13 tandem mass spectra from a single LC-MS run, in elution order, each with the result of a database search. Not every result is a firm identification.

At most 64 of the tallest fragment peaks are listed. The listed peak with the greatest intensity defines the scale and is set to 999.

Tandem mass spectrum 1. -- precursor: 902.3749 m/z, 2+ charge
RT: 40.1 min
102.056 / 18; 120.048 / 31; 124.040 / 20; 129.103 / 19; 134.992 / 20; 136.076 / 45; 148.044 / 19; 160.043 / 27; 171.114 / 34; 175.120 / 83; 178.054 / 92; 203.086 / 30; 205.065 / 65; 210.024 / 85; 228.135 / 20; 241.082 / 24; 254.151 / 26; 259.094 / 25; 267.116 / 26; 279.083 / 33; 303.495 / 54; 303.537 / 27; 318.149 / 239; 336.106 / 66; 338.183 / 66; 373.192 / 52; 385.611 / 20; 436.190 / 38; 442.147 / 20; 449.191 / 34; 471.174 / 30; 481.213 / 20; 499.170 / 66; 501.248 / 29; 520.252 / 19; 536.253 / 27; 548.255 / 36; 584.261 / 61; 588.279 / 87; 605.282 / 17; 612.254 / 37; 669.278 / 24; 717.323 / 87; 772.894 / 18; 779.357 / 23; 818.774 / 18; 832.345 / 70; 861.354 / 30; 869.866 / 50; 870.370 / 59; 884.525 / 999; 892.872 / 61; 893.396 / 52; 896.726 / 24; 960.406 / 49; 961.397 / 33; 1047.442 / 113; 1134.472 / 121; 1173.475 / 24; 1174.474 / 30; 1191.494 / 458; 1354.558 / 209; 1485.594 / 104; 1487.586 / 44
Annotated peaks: 102.056 immonium E, 136.076 immonium Y, 171.114 b2+, 175.120 y1+, 205.065 internal GM[Oxidation], 254.151 b3-CH4SO+, 279.083 internal M[Oxidation]M, 318.149 b3+, 336.106 internal GM[Oxidation]M, 338.183 y2+, 442.147 internal M[Oxidation]MY, 449.191 b4+, 499.170 internal GM[Oxidation]MY, 501.248 y3+, 548.255 b5-CH4SO+, 584.261 a5+, 588.279 y4+, 612.254 b5+, 669.278 b6+, 717.323 y5+, 832.345 y6+, 892.872 parent-H2O++, 960.406 y7+, 1047.442 y8+, 1134.472 y9+, 1173.475 y10-H2O+, 1174.474 y10-NH3+, 1191.494 y10+, 1354.558 y11+, 1485.594 y12+
Peptide call: IGM[Oxidation]MYGSSQDESYYR at M+1 - almost certain, 99%
Modified residues: oxidation on M3

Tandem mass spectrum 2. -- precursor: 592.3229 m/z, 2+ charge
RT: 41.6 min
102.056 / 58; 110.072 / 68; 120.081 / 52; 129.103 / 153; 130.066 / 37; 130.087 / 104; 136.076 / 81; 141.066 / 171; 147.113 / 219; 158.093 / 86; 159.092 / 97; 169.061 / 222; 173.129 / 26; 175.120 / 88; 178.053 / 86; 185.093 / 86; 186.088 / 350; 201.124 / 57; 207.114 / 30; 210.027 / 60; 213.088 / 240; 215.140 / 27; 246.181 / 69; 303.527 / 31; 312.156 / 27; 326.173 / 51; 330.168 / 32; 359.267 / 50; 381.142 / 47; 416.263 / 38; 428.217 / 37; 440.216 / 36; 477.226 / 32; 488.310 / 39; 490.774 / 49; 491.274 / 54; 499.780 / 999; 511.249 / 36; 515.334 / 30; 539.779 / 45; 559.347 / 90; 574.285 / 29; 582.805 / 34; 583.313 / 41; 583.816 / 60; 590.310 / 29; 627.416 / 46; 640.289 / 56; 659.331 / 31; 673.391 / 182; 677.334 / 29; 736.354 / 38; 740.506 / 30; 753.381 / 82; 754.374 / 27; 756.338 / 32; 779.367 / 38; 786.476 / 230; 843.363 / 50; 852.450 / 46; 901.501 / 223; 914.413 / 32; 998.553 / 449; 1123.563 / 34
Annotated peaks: nothing assigned
Peptide call: unassigned

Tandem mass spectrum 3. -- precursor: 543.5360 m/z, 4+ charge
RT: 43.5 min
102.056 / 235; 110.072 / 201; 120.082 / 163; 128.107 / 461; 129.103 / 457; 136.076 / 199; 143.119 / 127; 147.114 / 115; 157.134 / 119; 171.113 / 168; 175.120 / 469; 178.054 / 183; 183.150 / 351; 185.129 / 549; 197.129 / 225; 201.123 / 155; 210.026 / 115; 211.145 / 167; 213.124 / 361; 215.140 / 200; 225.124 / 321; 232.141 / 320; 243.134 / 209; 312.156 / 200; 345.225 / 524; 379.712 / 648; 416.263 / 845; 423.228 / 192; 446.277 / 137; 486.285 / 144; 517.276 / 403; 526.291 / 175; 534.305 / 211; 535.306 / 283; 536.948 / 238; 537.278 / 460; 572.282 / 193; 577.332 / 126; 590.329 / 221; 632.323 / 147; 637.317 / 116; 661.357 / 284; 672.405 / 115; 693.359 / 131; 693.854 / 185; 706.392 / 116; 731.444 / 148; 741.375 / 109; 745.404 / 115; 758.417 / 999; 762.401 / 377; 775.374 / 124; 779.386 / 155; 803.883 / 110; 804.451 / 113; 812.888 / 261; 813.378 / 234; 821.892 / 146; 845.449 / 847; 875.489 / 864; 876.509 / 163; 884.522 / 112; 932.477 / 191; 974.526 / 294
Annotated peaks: 102.056 a1+, 110.072 immonium H, 136.076 immonium Y, 175.120 y1+, 232.141 y2+, 345.225 y3+, 416.263 y4+, 423.228 y9++, 812.888 b16-H2O++, 813.378 b16-NH3++, 821.892 b16++, 845.449 y9+
Peptide call: ETGAKPEYVHTLN[Deamidated]GSGLALGR - highly likely, 85%
Modified residues: deamidation on N13

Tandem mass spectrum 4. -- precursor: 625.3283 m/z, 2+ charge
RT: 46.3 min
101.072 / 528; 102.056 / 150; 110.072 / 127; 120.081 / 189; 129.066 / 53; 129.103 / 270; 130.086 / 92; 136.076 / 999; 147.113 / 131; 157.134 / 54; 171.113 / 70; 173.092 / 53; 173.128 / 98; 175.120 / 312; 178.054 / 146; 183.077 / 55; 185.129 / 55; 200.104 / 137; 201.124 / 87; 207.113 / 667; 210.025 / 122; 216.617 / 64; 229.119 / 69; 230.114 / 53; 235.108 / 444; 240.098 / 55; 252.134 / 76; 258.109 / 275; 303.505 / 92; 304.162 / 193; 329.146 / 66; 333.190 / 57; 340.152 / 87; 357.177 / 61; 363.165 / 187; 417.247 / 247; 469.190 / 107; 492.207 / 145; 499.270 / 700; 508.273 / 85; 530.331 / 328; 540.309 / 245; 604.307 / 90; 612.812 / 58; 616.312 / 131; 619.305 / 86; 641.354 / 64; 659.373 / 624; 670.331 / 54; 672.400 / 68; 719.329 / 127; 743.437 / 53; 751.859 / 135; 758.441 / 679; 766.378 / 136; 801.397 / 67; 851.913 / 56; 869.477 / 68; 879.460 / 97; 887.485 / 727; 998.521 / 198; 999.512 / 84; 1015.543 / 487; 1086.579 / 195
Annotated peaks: 101.072 immonium Q, 102.056 immonium E, 136.076 immonium Y, 175.120 y1+, 200.104 internal AQ, 201.124 internal EV-CO, 207.113 a2+, 229.119 internal EV, 230.114 internal QE-CO, 235.108 b2+, 240.098 internal QE-H2O, 258.109 internal QE, 304.162 y2+, 329.146 internal AQE, 357.177 internal QEV, 363.165 b3+, 417.247 y3+, 492.207 b4+, 499.270 y8-H2O++, 508.273 y8++, 659.373 y5+, 758.441 y6+, 869.477 y7-H2O+, 887.485 y7+, 998.521 y8-NH3+, 1015.543 y8+, 1086.579 y9+
Peptide call: YAQEVE[Methyl]VLER - about even, 45%

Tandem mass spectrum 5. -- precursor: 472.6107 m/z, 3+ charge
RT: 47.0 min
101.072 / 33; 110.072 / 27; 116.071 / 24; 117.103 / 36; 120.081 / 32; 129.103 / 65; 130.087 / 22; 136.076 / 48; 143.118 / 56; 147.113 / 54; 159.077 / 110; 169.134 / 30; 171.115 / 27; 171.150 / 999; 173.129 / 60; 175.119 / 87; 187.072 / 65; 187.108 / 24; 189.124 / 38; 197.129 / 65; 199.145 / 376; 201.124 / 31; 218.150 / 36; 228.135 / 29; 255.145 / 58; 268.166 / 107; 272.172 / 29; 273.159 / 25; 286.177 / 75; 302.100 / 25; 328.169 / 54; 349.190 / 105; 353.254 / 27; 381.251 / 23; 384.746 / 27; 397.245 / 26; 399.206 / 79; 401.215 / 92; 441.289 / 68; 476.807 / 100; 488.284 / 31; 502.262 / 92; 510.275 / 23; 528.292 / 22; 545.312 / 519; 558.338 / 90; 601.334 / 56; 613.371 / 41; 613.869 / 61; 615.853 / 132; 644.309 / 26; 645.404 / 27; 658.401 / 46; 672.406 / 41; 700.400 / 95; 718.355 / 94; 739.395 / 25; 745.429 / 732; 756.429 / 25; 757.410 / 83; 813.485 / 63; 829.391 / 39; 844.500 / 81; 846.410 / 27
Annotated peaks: 175.119 y1+, 401.215 y3+, 502.262 y4+, 601.334 y5+, 613.371 y10++, 613.869 y10++ M+1, 672.406 a6+, 700.400 b6+, 813.485 b7+
Peptide call: STLRLEIVTPER at M+2 - highly likely, 85%
Modified residues: none

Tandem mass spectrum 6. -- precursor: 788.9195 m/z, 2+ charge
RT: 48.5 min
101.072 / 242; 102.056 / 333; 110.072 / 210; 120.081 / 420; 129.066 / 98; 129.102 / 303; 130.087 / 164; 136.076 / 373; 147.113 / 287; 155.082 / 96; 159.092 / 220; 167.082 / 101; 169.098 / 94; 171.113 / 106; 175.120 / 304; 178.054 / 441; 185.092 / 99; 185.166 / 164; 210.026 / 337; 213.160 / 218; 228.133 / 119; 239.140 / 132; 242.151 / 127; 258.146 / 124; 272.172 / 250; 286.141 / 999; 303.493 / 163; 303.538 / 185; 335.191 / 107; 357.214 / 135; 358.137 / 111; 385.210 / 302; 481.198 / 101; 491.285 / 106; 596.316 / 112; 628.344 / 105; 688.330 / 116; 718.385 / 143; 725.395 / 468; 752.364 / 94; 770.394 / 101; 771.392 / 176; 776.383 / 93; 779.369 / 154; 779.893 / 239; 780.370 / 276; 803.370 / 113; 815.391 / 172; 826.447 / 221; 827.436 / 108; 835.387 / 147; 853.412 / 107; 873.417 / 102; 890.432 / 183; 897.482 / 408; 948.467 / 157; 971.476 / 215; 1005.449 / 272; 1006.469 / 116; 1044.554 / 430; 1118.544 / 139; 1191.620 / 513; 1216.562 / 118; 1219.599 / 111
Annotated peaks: 110.072 immonium H, 120.081 immonium F, 129.102 y1-H2O+, 130.087 y1-NH3+, 147.113 y1+, 258.146 a3+, 286.141 b3+, 335.191 y3+, 357.214 a4+, 385.210 b4+, 491.285 y5+, 596.316 y11++, 628.344 y6+, 725.395 y7+, 826.447 y8+, 897.482 y9+, 1044.554 y10+, 1191.620 y11+
Peptide call: ADVVFFATPHGVSTK at M+1 - almost certain, 98%
Modified residues: none

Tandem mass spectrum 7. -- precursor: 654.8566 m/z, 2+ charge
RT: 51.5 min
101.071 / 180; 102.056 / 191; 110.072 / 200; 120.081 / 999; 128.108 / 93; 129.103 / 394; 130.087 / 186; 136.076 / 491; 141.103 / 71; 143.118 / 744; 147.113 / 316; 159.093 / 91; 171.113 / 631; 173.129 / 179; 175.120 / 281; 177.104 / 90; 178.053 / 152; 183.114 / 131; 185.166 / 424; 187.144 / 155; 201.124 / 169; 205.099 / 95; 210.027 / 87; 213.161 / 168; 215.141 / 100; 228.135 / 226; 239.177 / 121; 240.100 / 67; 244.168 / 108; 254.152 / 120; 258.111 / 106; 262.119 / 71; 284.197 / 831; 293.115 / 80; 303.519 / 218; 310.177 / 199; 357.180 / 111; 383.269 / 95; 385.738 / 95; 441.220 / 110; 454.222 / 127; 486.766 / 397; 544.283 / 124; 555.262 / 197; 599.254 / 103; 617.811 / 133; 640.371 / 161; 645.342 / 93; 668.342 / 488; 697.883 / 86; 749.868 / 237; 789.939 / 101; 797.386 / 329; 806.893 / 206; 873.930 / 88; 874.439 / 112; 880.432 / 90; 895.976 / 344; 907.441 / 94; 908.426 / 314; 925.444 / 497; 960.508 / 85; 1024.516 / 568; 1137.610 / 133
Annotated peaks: 101.071 immonium Q, 102.056 immonium E, 129.103 y1-H2O+, 130.087 y1-NH3+, 136.076 immonium Y, 143.118 a2+, 147.113 y1+, 171.113 b2+, 185.166 internal IV-CO, 213.161 internal IV, 228.135 internal VQ, 240.100 internal QE-H2O, 258.111 internal QE, 284.197 b3+, 310.177 y2+, 357.180 internal VQE, 383.269 b4+, 441.220 y3+, 454.222 y7-H2O++, 555.262 y4+, 640.371 b6+, 645.342 parent-H2O++, 668.342 y5+, 797.386 y6+, 907.441 y7-H2O+, 908.426 y7-NH3+, 925.444 y7+, 1024.516 y8+, 1137.610 y9+
Peptide call: GIIVQEINMYK at M+1 - almost certain, 99%
Modified residues: none

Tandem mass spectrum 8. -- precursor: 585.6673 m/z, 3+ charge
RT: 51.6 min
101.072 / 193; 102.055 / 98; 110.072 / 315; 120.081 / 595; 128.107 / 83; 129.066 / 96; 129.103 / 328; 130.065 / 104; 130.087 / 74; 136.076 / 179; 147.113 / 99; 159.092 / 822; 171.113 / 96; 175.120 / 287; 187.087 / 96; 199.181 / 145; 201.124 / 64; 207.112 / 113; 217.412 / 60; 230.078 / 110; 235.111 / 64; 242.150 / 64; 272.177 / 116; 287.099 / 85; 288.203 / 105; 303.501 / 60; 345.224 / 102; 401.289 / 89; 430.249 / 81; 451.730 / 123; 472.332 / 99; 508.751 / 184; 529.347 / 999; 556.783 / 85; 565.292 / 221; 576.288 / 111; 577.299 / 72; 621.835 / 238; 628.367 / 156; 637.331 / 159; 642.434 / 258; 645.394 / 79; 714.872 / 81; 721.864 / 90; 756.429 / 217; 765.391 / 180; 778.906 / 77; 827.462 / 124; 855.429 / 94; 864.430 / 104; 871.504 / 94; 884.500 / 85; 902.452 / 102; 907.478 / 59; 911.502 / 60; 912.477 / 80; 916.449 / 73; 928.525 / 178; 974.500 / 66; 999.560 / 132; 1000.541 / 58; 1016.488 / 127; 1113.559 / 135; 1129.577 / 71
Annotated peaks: nothing assigned
Peptide call: not identified

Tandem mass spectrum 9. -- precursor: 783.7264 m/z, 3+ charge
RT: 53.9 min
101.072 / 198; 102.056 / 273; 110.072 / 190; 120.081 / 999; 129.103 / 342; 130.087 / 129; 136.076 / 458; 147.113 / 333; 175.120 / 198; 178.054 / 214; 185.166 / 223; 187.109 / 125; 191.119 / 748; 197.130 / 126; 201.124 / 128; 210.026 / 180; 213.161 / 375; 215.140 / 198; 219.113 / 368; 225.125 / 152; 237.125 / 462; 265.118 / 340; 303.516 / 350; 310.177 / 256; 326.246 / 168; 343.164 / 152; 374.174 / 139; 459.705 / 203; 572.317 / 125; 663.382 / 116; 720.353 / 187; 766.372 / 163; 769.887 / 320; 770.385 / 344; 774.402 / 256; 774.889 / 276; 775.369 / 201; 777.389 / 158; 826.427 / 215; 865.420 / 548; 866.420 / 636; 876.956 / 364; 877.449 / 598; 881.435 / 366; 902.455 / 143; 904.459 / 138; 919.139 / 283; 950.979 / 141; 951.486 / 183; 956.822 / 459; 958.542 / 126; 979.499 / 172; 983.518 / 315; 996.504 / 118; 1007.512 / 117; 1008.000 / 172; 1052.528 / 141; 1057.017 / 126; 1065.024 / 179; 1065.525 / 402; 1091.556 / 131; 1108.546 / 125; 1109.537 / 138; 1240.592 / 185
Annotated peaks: 101.072 immonium Q, 120.081 immonium F, 129.103 y1-H2O+, 130.087 y1-NH3+, 136.076 immonium Y, 147.113 y1+, 191.119 a2+, 219.113 b2+, 310.177 y2+, 326.246 internal IVI, 720.353 y12++, 769.887 y13++, 770.385 y13++ M+1, 826.427 y14++, 876.956 y15++, 1007.512 y17++, 1065.024 y18++, 1065.525 y18++ M+1
Peptide call: AFDNFTIVIDSDGRQQMVYK at M+2 - highly likely, 90%
Modified residues: none

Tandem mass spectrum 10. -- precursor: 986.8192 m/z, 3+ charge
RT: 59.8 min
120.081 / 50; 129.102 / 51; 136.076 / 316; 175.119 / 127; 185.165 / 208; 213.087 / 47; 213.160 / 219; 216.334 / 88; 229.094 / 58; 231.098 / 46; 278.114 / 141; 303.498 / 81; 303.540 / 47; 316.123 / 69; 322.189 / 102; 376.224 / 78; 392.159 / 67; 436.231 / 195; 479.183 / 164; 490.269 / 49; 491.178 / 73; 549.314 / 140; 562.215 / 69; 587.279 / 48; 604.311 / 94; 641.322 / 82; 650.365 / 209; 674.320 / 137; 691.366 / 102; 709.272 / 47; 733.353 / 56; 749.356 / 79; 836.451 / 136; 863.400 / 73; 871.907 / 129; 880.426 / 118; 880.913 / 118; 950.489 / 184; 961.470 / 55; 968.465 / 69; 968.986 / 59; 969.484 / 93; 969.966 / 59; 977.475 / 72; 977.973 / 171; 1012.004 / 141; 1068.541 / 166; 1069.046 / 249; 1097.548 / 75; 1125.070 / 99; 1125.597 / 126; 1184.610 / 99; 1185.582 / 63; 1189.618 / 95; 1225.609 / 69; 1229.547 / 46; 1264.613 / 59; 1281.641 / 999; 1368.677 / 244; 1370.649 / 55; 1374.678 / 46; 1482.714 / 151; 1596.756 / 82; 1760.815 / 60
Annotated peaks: 120.081 immonium F, 129.102 y1-H2O+, 136.076 immonium Y, 213.087 b2-H2O+, 231.098 b2+, 491.178 b4-H2O+, 562.215 b5-H2O+, 709.272 b6+, 961.470 y17++, 1012.004 y18++, 1068.541 y19++, 1069.046 y19++ M+1, 1125.070 y20++, 1189.618 y10+, 1374.678 y12+
Peptide call: ETYDAEIITFTADIGQKEELDGLEEK at M+1 - highly likely, 90%
Modified residues: none

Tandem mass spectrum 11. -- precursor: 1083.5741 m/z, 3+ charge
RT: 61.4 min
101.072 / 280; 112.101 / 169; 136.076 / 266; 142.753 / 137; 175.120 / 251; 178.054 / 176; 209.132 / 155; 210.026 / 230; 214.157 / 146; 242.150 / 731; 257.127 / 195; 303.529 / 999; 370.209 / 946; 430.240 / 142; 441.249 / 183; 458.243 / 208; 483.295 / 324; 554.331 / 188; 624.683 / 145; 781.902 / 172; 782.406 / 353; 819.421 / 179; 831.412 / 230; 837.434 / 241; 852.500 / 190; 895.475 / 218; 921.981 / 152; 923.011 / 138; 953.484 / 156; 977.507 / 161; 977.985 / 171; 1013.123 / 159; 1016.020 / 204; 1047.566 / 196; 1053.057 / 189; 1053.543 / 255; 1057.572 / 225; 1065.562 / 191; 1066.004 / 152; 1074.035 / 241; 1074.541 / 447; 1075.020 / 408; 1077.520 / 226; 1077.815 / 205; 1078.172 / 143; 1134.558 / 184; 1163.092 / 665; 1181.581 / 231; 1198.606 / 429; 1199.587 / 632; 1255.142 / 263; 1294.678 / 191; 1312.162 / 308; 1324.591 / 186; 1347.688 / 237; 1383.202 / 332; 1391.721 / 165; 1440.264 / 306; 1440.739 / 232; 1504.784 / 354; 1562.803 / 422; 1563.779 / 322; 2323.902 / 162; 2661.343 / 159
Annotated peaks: 101.072 immonium Q, 136.076 immonium Y, 175.120 y1+, 214.157 a2+, 242.150 b2+, 257.127 internal AAN, 370.209 b3+, 441.249 internal QQLA, 458.243 y4+, 483.295 b4+, 554.331 b5+, 831.412 y7+, 852.500 b8+, 1053.057 y19++, 1057.572 y9+, 1134.558 y20++, 1163.092 y21++, 1198.606 y22++, 1255.142 y23++, 1312.162 y24++, 1347.688 y25++, 1383.202 y26++
Peptide call: IQQLAANLAGYSVN[Deamidated]VQPGEHVLIEMIGPER at M+1 - more likely than not, 75%; else IQQLAANLAGYSVNVQ[Deamidated]PGEHVLIEMIGPER at M+1 - less likely, 15%

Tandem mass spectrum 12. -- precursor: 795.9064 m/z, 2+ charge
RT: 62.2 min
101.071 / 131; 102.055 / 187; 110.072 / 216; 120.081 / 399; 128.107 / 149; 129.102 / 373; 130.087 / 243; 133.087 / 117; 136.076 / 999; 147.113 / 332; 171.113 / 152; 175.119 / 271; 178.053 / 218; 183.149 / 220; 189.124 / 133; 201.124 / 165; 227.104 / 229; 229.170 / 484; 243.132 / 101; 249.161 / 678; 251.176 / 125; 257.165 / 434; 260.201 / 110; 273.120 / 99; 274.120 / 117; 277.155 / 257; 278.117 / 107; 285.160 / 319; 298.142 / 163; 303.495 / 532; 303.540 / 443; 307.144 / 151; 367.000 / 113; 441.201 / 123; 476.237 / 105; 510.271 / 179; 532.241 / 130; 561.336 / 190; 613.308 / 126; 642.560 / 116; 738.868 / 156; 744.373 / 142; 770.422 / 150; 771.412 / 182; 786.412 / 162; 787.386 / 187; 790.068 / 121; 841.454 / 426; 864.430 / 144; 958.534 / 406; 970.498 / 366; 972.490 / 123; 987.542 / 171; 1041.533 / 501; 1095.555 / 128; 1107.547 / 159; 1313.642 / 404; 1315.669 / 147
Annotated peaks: 102.055 immonium E, 120.081 immonium F, 136.076 immonium Y, 175.119 y1+, 249.161 a2+, 273.120 internal SNA, 277.155 b2+, 510.271 y4+, 532.241 b5-NH3+, 770.422 y6+, 841.454 y7+, 970.498 y8+, 1041.533 y9+, 1095.555 y10-NH3+, 1313.642 y12+
Peptide call: YLSNAAEAFISTFR at M+1 - almost certain, 99%
Modified residues: none

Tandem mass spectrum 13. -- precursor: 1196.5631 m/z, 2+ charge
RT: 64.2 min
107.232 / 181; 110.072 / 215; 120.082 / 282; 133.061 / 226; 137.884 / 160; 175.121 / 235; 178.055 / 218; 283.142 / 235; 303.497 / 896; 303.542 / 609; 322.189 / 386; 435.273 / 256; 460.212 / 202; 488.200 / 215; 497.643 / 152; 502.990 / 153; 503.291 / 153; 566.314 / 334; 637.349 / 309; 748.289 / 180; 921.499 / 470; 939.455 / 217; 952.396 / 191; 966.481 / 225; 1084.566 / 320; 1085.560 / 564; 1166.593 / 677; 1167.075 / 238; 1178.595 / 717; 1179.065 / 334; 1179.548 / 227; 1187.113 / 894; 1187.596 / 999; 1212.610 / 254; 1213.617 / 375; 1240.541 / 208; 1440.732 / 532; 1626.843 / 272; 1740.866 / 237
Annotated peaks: 120.082 immonium F, 175.121 y1+, 322.189 y2+, 435.273 y3+, 488.200 b5+, 566.314 y4+, 637.349 y5+, 748.289 b7-H2O+, 921.499 y8+, 1084.566 y9+, 1740.866 y14+
Peptide call: AASEEYDWNLQYGNIAMIFR at M+1 - more likely than not, 70%; else AASEEYDWNLQ[Deamidated]YGNIAMIFR - less likely, 20%; else AASEEYDWN[Deamidated]LQYGNIAMIFR - less likely, 5%
The extra dalton could be deamidation or an isotope peak.

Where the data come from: The sample was obtained from Cohnella sp. Proteolysis was carried out with trypsin. The fragmentation method was HCD, and the measurements were made on Q Exactive HF.